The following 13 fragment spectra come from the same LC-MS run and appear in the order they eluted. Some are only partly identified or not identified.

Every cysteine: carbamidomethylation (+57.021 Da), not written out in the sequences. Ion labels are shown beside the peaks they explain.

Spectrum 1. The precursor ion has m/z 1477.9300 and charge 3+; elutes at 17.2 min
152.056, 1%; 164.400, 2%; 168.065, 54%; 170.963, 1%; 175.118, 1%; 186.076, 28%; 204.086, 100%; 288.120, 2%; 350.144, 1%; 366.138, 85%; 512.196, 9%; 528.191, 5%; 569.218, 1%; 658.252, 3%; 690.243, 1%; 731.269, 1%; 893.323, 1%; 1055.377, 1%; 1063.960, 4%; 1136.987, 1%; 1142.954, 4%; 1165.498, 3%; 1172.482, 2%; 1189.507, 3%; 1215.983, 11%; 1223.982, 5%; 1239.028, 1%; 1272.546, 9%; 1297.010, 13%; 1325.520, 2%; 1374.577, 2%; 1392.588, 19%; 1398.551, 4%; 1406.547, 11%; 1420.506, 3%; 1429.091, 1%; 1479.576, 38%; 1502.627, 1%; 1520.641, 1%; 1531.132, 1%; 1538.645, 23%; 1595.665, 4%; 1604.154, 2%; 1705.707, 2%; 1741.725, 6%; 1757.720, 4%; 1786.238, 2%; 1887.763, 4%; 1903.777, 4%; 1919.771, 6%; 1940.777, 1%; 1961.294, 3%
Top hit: no reliable match

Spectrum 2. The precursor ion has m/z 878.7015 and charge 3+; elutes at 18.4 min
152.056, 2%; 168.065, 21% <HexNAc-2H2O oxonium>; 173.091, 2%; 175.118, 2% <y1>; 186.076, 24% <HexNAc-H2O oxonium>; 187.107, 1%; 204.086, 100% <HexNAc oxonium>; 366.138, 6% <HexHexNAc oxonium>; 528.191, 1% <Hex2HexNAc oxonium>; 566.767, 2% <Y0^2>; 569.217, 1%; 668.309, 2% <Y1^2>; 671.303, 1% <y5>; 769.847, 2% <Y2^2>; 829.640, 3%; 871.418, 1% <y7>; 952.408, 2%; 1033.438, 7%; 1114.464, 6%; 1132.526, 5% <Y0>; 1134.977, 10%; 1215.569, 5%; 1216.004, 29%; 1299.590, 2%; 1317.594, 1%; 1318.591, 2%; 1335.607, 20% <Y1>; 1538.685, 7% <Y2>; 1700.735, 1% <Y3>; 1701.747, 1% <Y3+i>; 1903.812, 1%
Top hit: N[Glycan:HexNAc5Hex3]FTVACQHR
Est. probability: 0.90
Other candidates: nothing close
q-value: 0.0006

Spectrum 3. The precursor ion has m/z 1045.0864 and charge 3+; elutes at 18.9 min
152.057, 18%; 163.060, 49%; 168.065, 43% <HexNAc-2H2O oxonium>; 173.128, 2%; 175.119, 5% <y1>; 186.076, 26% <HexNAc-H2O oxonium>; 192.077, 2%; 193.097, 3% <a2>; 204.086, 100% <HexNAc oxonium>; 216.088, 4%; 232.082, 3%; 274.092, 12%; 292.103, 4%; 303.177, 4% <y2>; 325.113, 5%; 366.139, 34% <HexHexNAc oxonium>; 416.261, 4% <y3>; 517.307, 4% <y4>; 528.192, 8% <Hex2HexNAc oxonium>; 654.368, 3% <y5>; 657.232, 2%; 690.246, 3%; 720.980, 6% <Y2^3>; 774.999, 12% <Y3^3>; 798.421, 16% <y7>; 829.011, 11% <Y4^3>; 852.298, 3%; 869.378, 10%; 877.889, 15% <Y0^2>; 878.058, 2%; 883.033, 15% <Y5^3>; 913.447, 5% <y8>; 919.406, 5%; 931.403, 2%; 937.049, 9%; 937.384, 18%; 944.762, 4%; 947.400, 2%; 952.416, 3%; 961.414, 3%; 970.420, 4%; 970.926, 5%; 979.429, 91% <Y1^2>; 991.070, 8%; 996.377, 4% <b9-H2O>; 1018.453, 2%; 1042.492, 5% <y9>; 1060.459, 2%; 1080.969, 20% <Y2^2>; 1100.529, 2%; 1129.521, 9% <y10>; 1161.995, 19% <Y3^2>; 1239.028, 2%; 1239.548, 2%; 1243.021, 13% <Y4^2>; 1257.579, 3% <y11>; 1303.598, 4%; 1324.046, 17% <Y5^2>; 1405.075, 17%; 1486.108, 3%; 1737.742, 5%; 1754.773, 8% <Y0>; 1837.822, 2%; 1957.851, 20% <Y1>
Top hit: GYYNQSEDGSHTLQR with an N-glycan of about 1378 Da, composition not settled
Est. probability: 0.90
Other candidates: nothing close

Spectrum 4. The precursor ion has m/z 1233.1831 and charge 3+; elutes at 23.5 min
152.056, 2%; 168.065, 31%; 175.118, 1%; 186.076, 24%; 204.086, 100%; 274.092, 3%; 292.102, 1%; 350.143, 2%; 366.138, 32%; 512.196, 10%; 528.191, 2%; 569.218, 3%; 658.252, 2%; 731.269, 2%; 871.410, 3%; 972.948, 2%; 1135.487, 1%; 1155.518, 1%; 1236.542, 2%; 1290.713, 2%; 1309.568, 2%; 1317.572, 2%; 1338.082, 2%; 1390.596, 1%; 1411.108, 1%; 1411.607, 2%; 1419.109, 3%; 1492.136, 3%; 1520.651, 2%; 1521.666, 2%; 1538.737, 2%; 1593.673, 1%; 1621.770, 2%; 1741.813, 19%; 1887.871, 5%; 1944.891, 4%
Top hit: no peptide assigned

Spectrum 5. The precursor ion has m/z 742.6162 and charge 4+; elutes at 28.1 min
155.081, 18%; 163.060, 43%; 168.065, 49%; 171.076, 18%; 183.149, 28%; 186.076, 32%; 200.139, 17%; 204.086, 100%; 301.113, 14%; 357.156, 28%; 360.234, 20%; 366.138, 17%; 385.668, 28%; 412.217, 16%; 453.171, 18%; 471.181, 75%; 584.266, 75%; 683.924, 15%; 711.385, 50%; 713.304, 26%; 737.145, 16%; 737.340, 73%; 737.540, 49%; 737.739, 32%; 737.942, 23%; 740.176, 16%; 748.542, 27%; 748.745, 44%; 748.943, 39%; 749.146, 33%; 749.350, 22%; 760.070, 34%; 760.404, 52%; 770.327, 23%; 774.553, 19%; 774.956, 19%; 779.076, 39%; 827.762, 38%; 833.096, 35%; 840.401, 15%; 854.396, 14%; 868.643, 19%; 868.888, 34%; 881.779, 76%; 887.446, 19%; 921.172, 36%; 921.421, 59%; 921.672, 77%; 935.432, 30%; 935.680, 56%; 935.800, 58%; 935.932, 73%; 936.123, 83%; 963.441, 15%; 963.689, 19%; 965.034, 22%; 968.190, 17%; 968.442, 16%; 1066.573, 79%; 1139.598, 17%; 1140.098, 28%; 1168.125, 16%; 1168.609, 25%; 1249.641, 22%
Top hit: unknown

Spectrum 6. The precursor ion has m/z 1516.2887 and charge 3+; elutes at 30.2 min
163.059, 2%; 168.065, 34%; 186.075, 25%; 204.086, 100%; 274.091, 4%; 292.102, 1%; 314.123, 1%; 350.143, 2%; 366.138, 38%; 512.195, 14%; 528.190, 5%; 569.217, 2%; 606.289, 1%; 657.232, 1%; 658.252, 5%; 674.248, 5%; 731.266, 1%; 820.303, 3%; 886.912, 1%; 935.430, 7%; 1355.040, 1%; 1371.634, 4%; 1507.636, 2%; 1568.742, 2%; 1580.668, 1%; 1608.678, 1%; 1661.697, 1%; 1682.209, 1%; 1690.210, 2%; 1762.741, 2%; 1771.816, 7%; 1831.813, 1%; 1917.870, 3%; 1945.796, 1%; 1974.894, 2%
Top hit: unassigned

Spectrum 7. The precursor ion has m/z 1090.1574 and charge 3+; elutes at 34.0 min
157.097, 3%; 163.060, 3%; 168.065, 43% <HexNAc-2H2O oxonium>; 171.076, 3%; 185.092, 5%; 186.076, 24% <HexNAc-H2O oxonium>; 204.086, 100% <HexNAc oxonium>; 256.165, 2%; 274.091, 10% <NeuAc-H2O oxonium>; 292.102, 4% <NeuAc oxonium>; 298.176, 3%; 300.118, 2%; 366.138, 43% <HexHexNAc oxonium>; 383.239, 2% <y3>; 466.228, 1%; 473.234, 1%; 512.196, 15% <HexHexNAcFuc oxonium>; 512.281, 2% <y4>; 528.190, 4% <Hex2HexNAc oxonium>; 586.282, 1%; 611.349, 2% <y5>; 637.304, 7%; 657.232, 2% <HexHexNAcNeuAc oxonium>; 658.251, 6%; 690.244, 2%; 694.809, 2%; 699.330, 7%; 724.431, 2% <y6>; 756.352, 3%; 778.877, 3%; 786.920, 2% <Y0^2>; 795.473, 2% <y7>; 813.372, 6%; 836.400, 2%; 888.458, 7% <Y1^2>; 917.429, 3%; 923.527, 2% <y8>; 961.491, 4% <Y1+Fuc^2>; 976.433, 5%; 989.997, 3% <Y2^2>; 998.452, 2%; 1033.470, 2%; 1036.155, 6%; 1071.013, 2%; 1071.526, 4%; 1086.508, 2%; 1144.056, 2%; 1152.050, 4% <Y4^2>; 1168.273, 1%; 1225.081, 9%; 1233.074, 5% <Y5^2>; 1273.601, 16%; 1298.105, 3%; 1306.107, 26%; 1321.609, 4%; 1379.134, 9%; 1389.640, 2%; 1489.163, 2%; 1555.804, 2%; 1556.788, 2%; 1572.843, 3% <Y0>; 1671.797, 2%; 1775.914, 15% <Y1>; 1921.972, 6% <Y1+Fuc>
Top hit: TN[Glycan:HexNAc3Hex4Fuc1NeuAc1]STFVQALVEHVK selected as M+1
Est. probability: 0.90
Other candidates: nothing close
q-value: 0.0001

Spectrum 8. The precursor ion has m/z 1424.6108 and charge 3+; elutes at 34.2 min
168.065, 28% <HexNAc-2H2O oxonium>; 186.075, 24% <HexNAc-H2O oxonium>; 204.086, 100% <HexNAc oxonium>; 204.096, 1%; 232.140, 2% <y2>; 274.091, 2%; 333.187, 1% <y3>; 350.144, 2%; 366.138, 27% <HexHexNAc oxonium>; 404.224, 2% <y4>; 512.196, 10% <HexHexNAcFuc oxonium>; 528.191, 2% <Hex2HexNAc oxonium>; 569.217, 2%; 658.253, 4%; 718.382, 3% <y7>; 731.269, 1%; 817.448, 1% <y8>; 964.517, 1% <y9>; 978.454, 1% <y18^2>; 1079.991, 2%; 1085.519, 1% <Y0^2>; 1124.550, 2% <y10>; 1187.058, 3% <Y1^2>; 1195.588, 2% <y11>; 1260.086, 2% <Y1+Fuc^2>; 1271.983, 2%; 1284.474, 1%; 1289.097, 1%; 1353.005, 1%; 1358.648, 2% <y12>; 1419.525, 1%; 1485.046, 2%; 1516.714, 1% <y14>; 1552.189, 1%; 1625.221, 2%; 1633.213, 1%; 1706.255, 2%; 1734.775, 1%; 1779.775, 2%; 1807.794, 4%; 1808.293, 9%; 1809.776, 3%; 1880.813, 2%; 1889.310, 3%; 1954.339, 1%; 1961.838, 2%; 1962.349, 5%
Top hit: ITPNNNGTYACFVSNLATGR with an N-glycan of about 2102 Da, composition not settled
Est. probability: 0.90
Other candidates: nothing close

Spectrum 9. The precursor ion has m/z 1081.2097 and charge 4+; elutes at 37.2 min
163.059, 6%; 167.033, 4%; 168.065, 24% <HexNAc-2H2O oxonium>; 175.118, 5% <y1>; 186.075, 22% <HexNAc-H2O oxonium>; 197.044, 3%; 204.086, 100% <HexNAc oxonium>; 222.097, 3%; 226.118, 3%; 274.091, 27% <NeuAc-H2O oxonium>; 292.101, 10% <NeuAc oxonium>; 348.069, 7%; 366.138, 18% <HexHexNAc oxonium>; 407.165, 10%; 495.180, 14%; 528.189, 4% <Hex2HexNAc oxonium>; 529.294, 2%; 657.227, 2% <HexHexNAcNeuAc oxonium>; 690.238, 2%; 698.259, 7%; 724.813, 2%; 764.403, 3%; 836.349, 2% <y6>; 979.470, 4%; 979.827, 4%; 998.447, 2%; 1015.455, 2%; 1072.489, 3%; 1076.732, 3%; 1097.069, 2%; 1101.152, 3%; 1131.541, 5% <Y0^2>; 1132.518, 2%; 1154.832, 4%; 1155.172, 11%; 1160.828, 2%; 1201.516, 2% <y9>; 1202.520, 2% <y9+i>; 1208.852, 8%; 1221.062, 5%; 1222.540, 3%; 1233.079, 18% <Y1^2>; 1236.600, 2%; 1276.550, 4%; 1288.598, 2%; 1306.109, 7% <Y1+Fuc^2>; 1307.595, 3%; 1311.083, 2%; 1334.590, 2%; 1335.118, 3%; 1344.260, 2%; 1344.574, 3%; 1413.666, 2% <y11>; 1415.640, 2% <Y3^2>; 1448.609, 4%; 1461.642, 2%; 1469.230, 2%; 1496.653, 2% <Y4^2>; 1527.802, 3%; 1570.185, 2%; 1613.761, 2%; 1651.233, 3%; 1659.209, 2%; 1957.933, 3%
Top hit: TN[Glycan:HexNAc4Hex5Fuc1NeuAc1]STFVQALVEHVKEECDR
Est. probability: 0.90
Other candidates: nothing close
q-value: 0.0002

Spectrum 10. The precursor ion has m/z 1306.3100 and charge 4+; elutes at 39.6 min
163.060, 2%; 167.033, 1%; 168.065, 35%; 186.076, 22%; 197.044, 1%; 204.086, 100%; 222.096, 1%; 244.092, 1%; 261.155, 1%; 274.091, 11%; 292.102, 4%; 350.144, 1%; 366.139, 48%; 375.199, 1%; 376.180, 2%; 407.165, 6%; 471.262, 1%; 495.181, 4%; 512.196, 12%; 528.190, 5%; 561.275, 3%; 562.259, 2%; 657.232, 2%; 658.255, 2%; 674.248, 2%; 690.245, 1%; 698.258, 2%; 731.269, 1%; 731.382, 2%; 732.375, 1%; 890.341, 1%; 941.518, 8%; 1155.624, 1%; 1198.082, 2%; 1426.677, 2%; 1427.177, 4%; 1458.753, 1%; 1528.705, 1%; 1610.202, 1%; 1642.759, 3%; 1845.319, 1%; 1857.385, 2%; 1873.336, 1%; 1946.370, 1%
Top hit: unidentified

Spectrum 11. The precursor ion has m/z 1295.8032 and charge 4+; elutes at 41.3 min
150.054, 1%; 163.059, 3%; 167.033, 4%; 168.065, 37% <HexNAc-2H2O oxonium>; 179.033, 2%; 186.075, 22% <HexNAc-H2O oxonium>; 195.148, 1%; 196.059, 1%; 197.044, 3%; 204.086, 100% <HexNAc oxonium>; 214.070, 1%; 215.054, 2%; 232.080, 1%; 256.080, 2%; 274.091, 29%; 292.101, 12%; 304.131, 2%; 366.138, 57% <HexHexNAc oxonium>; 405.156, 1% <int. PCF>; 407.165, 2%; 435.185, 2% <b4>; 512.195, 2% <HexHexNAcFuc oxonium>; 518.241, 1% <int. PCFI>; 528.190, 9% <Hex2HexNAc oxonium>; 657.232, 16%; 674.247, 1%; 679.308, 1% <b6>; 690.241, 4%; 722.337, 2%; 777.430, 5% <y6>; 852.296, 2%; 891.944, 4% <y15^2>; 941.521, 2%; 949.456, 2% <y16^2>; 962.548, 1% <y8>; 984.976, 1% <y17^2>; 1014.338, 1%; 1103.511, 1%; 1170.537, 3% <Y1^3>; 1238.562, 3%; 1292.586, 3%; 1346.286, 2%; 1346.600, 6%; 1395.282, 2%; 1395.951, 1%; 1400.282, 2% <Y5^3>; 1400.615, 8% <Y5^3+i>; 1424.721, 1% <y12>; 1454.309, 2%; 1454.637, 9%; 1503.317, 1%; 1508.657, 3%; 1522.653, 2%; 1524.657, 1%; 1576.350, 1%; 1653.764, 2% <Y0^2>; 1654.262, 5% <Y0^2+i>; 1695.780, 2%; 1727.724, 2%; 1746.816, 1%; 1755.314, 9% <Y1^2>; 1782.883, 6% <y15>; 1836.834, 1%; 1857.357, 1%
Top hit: FTADMLQNCSGLADPNFGFEEGKPCFIIK plus an N-glycan near 1874 Da; its composition is open
Est. probability: 0.90
Other candidates: nothing close

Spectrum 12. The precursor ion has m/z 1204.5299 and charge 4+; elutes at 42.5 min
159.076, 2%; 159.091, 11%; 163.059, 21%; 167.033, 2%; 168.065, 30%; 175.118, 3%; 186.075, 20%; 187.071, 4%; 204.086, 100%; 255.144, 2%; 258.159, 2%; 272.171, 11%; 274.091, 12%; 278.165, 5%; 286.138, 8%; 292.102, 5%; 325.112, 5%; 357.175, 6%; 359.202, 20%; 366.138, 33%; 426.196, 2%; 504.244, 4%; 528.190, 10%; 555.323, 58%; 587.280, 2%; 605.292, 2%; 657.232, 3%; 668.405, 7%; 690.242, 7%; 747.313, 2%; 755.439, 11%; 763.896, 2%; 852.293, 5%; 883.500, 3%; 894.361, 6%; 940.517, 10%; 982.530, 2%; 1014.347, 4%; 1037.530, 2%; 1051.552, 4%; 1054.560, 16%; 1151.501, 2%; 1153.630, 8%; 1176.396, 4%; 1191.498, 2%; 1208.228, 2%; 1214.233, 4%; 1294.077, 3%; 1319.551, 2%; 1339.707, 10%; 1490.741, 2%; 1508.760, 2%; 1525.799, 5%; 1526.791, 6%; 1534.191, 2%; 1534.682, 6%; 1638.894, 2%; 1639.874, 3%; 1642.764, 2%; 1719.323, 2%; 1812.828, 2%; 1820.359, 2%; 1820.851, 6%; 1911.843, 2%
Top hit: unknown

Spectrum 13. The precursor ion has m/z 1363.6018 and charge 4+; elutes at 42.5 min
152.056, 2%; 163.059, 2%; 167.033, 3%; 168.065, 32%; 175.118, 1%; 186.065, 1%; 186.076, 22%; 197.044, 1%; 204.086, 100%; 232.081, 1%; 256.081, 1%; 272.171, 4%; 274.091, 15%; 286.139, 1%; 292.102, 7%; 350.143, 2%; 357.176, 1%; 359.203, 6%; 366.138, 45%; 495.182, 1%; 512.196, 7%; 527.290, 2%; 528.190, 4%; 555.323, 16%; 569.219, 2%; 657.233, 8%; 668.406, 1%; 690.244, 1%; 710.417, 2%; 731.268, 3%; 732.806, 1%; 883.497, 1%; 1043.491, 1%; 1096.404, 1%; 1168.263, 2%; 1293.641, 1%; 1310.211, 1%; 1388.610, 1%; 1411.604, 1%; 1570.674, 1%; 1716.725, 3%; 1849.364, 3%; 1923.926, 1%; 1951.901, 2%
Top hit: none found

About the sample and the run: Peptides were generated by digestion with trypsin. For these spectra the fragmentation method was HCD.